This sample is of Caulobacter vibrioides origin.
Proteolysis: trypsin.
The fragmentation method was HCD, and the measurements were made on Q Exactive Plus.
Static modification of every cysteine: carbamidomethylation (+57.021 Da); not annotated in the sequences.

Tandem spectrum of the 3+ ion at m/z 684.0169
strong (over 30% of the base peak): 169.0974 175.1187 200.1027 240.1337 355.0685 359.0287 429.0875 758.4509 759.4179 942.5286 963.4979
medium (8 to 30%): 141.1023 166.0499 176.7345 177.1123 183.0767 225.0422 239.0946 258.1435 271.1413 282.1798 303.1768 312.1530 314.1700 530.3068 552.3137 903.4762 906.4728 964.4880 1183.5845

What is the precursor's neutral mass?
Subtract 1.00728 from the m/z and multiply the result by 3: 2049.029 Da.

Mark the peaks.
int. AP-28 141.10
int. AP 169.10
y1 175.12
b2-17 183.08
b2 200.10
int. APA 240.13
b3 271.14
int. PAL 282.18
y2 303.18
y4 530.31
b6 552.31
y6 759.42
y7 906.47
y8 963.50
y10 1183.58

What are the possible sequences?
AQAPALVDTGYGFTQQVQR
How sure: almost certain, 99%

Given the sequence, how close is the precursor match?
Computed m/z 684.0166, giving +0.4 ppm error.

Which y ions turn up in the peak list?
y1, y2, y4, y6, y7, y8 and y10.